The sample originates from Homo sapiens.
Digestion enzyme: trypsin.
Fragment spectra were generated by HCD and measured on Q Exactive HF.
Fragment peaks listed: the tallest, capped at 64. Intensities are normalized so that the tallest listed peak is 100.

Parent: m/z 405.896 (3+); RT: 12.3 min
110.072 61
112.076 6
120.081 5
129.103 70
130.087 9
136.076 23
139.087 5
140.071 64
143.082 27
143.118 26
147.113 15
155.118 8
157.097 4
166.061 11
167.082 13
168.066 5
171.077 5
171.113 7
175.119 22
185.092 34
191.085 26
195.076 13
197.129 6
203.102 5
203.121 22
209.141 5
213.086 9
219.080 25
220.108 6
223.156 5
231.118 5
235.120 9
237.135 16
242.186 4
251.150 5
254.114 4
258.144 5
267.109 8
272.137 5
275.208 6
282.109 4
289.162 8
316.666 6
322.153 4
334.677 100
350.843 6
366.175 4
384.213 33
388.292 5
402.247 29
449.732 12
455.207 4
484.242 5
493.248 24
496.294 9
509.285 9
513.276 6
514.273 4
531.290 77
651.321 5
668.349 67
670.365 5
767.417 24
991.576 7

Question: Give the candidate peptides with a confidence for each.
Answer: {"SPHIETYLKK": 0.99}

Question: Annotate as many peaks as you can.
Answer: y1-H2O 129.103 | immonium H 110.072 | b2 185.092 | immonium Y 136.076 | y1 147.113 | b2-H2O 167.082 | y1-NH3 130.087 | y2 275.208 | y3 388.292 | a2 157.097 | b3 322.153
Probable second peptide in the scan: ETSMVHELNR/3 at m/z 405.86, with y1 175.119 | y2 289.162 | y3 402.247 | y4 531.290 | y5 668.349 | y6 767.417